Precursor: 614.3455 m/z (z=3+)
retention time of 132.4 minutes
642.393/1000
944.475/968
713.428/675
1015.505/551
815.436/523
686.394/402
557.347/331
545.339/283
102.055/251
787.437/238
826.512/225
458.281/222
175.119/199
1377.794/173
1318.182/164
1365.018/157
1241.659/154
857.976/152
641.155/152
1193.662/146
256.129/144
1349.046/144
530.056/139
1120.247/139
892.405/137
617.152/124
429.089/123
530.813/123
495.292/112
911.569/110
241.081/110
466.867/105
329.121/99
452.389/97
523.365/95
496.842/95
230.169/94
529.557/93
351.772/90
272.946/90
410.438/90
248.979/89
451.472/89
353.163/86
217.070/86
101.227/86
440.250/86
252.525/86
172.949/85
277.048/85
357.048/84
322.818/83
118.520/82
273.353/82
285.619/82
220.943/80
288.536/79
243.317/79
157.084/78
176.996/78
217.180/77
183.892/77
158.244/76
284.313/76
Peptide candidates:
#1 (tmt)-EVVEEEAIAPSAIVR [99%]
Mods: a TMT 6/10/11-plex tag on the N-terminus
Calculated mass: 1840.0145 Da
Mass error: +0.1 ppm
Intensity explained: 54%
Backbone bonds with an ion: 10 of 14
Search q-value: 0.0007
From protein: PDZ domain-containing protein (MGAL_10B048500, A0A8B6EFB2)
Location: 1428-1442
Protein's organism: Mytilus galloprovincialis
Observed mass: 1840.015 Da
Residues the ladder does not order: E1-V2, S11-V14
Ion assignments: 102.055 = Imm-E | 175.119 = y1 | 230.169 = cleaved tag | 256.129 = internal APS | 458.281 = b2 | 545.339 = y5 | 557.347 = b3 | 642.393 = y6 | 686.394 = b4 | 713.428 = y7 | 787.437 = a5 | 815.436 = b5 | 826.512 = y8 | 944.475 = b6 | 1015.505 = b7

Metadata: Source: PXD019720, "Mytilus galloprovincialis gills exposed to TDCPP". Sample source (organism): Mytilus galloprovincialis. Sample details: run type: fraction series; material: gills; mixed conditions: control, solvent control (acetone) and TDCPP 10 µg/L at 7 and 28 days; extract: high pH reversed-phase peptide fraction; fraction: fraction 1. Proteins were digested with trypsin. The instrument in this experiment was LTQ Orbitrap Elite.